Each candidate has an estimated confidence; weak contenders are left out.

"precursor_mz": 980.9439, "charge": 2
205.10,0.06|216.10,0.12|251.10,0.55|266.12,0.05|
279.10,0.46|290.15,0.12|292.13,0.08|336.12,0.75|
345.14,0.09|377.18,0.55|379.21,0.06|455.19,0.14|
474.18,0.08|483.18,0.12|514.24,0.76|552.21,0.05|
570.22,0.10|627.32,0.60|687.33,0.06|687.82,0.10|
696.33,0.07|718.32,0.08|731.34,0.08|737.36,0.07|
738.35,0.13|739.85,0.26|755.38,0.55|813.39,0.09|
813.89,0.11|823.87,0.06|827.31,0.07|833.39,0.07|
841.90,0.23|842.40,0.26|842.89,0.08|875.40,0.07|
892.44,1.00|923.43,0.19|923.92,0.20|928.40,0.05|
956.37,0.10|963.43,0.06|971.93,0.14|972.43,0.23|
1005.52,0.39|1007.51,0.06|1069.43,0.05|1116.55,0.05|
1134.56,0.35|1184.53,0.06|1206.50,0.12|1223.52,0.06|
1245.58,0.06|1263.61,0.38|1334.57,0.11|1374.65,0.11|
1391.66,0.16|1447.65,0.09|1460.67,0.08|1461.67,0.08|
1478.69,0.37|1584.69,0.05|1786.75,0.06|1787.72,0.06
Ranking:
1. DYGFSQEEIHQLHSDR, probability 99%
Modifications: none; Chemical formula: C84H121N25O30; Share of listed intensity explained: 93%; Cleavages seen: 15 of 15; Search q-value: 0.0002; Taxon: Rattus norvegicus; Order not shown by the fragments: none
Ions assigned: 216.10: int(SQ), 251.10: a2, 279.10: b2, 290.15: y2, 292.13: int(GFS), 336.12: b3, 345.14: int(SQE), 377.18: y3, 379.21: int(IHQ), 455.19: a4, 474.18: int(SQEE), 483.18: b4, 514.24: y4, 552.21: b5-H2O, 570.22: b5, 627.32: y5, 687.33: y11-H2O(2+), 687.82: y11-NH3(2+), 696.33: y11(2+), 731.34: y12-NH3(2+), 737.36: y6-H2O, 738.35: y6-NH3, 739.85: y12(2+), 755.38: y6, 813.39: y13(2+), 813.89: y13(2+) M+1, 827.31: b7, 833.39: y14-NH3(2+), 841.90: y14(2+), 842.40: y14(2+) M+1, 875.40: y7-NH3, 892.44: y7, 923.43: y15(2+), 956.37: b8, 971.93: parent-H2O(2+), 972.43: parent-NH3(2+), 1005.52: y8, 1069.43: b9, 1116.55: y9-H2O, 1134.56: y9, 1206.50: b10, 1245.58: y10-H2O, 1263.61: y10, 1334.57: b11, 1374.65: y11-NH3, 1391.66: y11, 1447.65: b12, 1460.67: y12-H2O, 1461.67: y12-NH3, 1478.69: y12, 1584.69: b13, 1786.75: b15

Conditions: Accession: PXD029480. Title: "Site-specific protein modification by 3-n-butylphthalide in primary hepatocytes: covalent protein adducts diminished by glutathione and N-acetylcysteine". The sample was sourced from Rattus norvegicus. Cleaved with trypsin. Mass spectrometer: Q Exactive HF-X.